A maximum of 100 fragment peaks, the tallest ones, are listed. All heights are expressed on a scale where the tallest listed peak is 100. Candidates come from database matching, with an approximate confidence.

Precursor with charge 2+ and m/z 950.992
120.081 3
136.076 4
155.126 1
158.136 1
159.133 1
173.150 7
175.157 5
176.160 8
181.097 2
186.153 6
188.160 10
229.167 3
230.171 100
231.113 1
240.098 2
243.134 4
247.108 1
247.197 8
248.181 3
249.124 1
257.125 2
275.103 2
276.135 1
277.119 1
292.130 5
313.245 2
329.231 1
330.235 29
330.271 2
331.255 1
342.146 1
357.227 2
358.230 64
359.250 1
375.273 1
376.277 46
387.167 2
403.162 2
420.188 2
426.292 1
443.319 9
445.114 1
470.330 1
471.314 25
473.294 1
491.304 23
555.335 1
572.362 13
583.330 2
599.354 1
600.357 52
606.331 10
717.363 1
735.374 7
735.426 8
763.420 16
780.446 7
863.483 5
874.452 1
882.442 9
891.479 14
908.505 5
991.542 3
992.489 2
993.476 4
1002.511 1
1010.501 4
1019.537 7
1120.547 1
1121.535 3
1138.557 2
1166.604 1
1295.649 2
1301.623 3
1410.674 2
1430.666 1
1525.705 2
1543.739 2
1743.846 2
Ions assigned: 376.277: y(1); 491.304: y(2); 606.331: y(3); 735.374: y(4); 882.442: y(5); 1010.501: y(6); 1138.557: y(7); 1301.623: y(8); 1430.666: y(9); 1543.739: y(10); 358.230: b(1); 471.314: b(2); 600.357: b(3); 763.420: b(4); 891.479: b(5); 1019.537: b(6); 1166.604: b(7); 1295.649: b(8); 1410.674: b(9); 1525.705: b(10); 359.250: y(1)-NH3; 473.294: y(2)-H2O; 717.363: y(4)-H2O; 992.489: y(6)-H2O; 993.476: y(6)-NH3; 1120.547: y(7)-H2O; 1121.535: y(7)-NH3; 583.330: b(3)-NH3; 874.452: b(5)-NH3; 1002.511: b(6)-NH3; 330.235: a(1); 443.319: a(2); 572.362: a(3); 735.426: a(4); 863.483: a(5); 991.542: a(6); 243.134: int. LE; 249.124: int. FE-CO; 257.125: int. QQ; 276.135: int. QF; 277.119: int. FE; 292.130: int. YQ; 420.188: int. YQQ; 120.081: Imm-F; 136.076: Imm-Y; 230.171: intact tag
Peptide: [TMT6plex]-QLEYQQFEDDK[TMT6plex] (99%)
Modifications: a TMT 6/10/11-plex tag on the N-terminus and a TMT 6/10/11-plex tag on K11; Chemical formula: C79[13C]8H131N17[15N]2O28; Calculated mass: 1899.9620 Da; Intensity explained: 84%; Precursor neutral mass: 1899.969 Da; Residues whose order the peaks leave open: none

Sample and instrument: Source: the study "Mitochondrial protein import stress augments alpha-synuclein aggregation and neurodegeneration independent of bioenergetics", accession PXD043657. This one is from Mus musculus. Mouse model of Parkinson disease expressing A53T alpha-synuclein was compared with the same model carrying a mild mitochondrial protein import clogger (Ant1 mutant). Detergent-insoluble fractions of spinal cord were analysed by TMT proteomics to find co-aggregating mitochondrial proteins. Experimental condition: material: spinal cord, Triton X-100 insoluble fraction; extract: 0.5% Triton X-100 insoluble fraction. The protease here was trypsin. Acquisition was done on Orbitrap Fusion Lumos.